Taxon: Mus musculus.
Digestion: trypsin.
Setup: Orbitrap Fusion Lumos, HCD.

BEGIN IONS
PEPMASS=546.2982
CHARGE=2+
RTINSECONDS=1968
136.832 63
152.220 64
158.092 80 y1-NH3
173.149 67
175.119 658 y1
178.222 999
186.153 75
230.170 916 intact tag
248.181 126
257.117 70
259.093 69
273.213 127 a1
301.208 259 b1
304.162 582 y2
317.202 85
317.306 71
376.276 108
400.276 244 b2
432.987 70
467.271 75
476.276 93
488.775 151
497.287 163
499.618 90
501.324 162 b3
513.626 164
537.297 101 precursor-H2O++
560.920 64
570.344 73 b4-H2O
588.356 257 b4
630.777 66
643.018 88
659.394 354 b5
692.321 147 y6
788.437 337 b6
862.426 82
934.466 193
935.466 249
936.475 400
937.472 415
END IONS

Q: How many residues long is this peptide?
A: Residue count: 8.

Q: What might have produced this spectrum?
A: (+229.16)-AVTSAEER (prob. 99%)